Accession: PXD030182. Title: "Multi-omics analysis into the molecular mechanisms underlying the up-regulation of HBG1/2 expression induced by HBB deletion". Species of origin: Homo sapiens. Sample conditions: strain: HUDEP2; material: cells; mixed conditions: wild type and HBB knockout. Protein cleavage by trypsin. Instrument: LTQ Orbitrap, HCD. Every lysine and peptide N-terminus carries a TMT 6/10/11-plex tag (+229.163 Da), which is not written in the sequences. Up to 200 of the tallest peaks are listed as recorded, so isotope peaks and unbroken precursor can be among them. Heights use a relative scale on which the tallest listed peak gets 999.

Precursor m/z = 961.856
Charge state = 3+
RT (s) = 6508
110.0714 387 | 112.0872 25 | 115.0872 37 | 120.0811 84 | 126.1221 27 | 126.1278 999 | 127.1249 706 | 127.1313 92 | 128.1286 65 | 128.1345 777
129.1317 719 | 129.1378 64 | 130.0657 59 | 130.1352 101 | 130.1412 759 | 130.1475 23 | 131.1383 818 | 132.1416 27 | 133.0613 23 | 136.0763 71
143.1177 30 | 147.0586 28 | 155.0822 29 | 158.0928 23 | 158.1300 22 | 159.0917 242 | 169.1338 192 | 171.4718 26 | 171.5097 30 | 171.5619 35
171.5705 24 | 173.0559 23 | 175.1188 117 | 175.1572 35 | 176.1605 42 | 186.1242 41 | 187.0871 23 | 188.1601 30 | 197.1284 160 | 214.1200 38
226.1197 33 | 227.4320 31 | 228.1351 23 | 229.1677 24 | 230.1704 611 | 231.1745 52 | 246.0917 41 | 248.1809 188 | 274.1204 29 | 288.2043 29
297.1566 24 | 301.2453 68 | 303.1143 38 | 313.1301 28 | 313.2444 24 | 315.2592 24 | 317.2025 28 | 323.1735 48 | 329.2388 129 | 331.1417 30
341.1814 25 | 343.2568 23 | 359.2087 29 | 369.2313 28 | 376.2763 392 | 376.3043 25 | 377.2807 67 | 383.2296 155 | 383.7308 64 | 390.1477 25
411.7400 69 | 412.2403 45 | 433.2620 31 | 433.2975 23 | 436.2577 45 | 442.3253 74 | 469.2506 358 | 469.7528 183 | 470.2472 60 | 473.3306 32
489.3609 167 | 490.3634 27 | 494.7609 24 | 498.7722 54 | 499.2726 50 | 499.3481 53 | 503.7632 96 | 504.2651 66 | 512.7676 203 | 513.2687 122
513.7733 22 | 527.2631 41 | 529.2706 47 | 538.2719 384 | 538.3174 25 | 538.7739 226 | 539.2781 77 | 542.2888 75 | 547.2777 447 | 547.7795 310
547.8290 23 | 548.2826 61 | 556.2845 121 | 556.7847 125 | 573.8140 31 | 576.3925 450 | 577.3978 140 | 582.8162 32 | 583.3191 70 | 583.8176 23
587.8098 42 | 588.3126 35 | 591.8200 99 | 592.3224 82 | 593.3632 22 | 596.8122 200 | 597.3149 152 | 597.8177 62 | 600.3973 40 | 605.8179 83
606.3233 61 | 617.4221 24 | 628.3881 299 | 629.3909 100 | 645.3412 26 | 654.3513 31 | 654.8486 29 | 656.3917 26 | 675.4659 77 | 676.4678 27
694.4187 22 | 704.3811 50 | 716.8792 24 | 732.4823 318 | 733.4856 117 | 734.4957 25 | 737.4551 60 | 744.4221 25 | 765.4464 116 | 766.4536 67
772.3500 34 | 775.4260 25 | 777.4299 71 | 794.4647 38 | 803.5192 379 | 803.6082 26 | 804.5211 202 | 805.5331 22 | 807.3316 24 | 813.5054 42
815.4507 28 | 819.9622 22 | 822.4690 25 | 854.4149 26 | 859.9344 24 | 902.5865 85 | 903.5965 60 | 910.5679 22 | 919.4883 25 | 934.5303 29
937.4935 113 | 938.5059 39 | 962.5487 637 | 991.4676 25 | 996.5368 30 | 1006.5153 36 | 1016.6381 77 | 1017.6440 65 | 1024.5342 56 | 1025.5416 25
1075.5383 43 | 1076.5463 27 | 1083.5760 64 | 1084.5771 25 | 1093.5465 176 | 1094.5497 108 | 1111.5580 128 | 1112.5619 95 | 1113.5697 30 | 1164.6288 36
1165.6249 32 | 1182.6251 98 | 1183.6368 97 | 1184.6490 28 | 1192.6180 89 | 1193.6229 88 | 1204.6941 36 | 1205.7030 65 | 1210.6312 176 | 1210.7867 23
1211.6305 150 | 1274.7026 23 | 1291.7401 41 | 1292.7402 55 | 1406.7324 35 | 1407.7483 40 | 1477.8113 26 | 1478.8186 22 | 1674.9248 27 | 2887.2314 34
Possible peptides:
- VLGEHGDSSVPVWSGMNVAGVSLK, probability 99%
PTMs: only the fixed ones
Calculated monoisotopic mass: 2882.5366 Da
Share of listed intensity explained: 76%
Bonds covered: 22 of 23
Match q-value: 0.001
Source protein: L-lactate dehydrogenase A chain (LDHA, P00338)
Location: 189-212
Protein's organism: Homo sapiens
Neutral mass: 2882.546 Da
Cleavage: one end was not made by the enzyme
Peak assignments: y1 376.2763, y2 489.3609, y3 576.3925, y4 675.4659, y5 732.4823, y6 803.5192, y7 902.5865, y8 1016.6381, y10 1204.6941, y11 1291.7401, y12 1477.8113, b1 329.2388, b2 442.3253, b3 499.3481, b4 628.3881, b5 765.4464, b5++ 383.2296, b6 822.4690, b6++ 411.7400, b7 937.4935, b7++ 469.2506, b8 1024.5342, b8++ 512.7676, b9 1111.5580, b9++ 556.2845, b10 1210.6312, b10++ 605.8179, b11++ 654.3513, b12 1406.7324, y11-NH3 1274.7026, b7-H2O 919.4883, b8-H2O 1006.5153, b8-H2O++ 503.7632, b9-H2O 1093.5465, b9-H2O++ 547.2777, b10-H2O 1192.6180, b10-H2O++ 596.8122, b11-H2O++ 645.3412, b15-H2O++ 859.9344, a1 301.2453, a4 600.3973, a5 737.4551, a8 996.5368, int(VP-CO) 169.1338, int(GD) 173.0559, int(NV-CO) 186.1242, int(VP) 197.1284, int(NV) 214.1200, int(VAG) 228.1351, int(MN) 246.0917, int(WS) 274.1204, int(GMN) 303.1143, int(WSG-H2O) 313.1301, int(WSG) 331.1417, int(SGMN) 390.1477, int(PVWSG) 527.2631, H immonium 110.0714, W immonium 159.0917, intact tag 230.1704, reporter ion 126.1221, reporter ion 126.1278, reporter ion 127.1249, reporter ion 127.1313, reporter ion 128.1286, reporter ion 128.1345, reporter ion 129.1317, reporter ion 129.1378, reporter ion 130.1352, reporter ion 130.1412, reporter ion 130.1475, reporter ion 131.1383, reporter ion iso1 132.1416, intact tag iso1 231.1745, y1 iso1 377.2807, b5++ iso1 383.7308, b6++ iso1 412.2403, b7++ iso1 469.7528, y2 iso1 490.3634, b8-H2O++ iso1 504.2651, b8++ iso1 513.2687, b8++ iso2 513.7733, b9-H2O++ iso1 547.7795, b9-H2O++ iso2 548.2826, b9++ iso1 556.7847, y3 iso1 577.3978, b10-H2O++ iso1 597.3149, b10-H2O++ iso2 597.8177, b10++ iso1 606.3233, b4 iso1 629.3909, b11++ iso1 654.8486, y4 iso1 676.4678, y5 iso1 733.4856, y5 iso2 734.4957, b5 iso1 766.4536, y6 iso1 804.5211, y7 iso1 903.5965, y8 iso1 1017.6440, b8 iso1 1025.5416, b9-H2O iso1 1094.5497, b9 iso1 1112.5619, b9 iso2 1113.5697, b10-H2O iso1 1193.6229, b10 iso1 1211.6305, y11 iso1 1292.7402, y12 iso1 1478.8186